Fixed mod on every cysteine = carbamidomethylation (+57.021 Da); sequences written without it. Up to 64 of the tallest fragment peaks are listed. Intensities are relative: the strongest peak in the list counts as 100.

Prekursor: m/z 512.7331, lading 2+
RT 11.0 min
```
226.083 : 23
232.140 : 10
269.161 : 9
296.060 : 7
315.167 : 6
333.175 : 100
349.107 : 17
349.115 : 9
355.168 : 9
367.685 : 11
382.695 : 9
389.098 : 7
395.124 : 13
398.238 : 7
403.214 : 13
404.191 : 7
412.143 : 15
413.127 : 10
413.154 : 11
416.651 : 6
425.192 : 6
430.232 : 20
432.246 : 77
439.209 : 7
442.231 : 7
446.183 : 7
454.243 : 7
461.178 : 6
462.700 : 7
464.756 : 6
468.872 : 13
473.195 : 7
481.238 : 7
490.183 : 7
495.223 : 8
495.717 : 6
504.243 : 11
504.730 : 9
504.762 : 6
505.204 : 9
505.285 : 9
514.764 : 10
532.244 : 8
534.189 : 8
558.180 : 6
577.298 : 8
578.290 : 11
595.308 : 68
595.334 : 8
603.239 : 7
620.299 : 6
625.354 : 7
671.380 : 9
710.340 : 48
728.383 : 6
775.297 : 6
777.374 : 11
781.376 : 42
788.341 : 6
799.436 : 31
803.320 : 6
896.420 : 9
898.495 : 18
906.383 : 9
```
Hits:
- ENADYVGEK - 0.99
Mods: none
Molecular formula: C43H65N11O18
Error: +0.7 ppm
Cleavages seen: 5 of 8
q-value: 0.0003
From protein: DUF1178 family protein (BruAb1_1853, Q57B18)
Organism: Brucella abortus
Measured neutral mass: 1023.452 Da
Order taken from the database: E1-N2, G7-K9
Ion assignments:
333.175 → y3
432.246 → y4
595.308 → y5
710.340 → y6
781.376 → y7
315.167 → y3-H2O
577.298 → y5-H2O
578.290 → y5-NH3
439.209 → y8-H2O^2
226.083 → b2-H2O
412.143 → b4-H2O
413.127 → b4-NH3

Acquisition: organism=Brucella abortus. Sample details: material: cell lysate; extract: Strep-tag affinity pull-down of MpcA (MagStrep XT beads). For digestion, trypsin was used. Instrument: timsTOF Pro.